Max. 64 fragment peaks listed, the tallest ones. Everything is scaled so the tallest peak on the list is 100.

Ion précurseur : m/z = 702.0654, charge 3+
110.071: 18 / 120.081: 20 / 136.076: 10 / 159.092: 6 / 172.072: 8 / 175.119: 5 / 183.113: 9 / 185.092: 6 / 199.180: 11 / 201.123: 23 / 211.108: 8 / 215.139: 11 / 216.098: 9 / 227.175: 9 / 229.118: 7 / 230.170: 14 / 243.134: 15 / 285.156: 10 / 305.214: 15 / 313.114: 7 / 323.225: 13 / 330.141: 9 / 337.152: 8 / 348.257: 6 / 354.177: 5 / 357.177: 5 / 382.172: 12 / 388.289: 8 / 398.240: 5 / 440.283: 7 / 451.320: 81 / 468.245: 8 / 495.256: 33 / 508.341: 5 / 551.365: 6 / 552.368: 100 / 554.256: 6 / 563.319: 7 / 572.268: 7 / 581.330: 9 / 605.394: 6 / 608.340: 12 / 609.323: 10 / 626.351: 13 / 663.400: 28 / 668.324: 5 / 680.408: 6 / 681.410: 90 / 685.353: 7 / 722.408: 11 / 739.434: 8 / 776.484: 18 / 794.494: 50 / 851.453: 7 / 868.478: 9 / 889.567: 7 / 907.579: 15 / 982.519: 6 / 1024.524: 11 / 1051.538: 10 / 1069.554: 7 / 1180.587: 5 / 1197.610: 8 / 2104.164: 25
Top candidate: EVGNLLLENSQLLETK(tmtpro) (high)
Modified residues: a TMTpro tag on K16
Formula: C86[13C]7H159N21[15N]2O31
Calculated mass: 2103.1748 Da
Share of listed intensity explained: 73%
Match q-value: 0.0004
Protein: C-Jun-amino-terminal kinase-interacting protein 3 (Mapk8ip3, E9PSK7)
Residues: 414-429
Protein's organism: Rattus norvegicus
Order not fixed by the main ion series: E1-V2, G3-L6
Matched peaks:
- y2, 552.37
- y3, 681.41
- y1, 451.32
- y4, 794.49
- b5-H2O, 495.26
- y3-H2O, 663.40
- a2, 201.12
- y4-H2O, 776.48
- internal LE, 243.13
- cleaved tag, 305.21
- y5, 907.58
- b6, 626.35
- b6-H2O, 608.34
- b4-H2O, 382.17
- internal LE-CO, 215.14
- b7-NH3, 722.41
- internal LL-CO, 199.18
- b6-NH3, 609.32
- internal GNL, 285.16
- b10-H2O, 1051.54
- internal SQ, 216.10
- internal LL, 227.18
- b8, 868.48
- internal NSQ, 330.14
- internal GN, 172.07
- b11, 1197.61
- b7, 739.43
- b2-H2O, 211.11
- b8-NH3, 851.45
- b10, 1069.55
- b2, 229.12
- y5-H2O, 889.57
- b9, 982.52
- b11-NH3, 1180.59
- internal GNLL, 398.24
- internal LEN, 357.18

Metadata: Sample species: Rattus norvegicus. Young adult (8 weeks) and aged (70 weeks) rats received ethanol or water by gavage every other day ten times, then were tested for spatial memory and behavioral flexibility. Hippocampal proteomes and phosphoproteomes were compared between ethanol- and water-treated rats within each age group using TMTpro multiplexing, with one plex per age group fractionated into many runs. Sample conditions: material: hippocampus; time: young adult (8 weeks old at start); tmt mix: ethanol gavage and water gavage rats; fraction: 19. The digestion used trypsin. MS used: Q Exactive HF.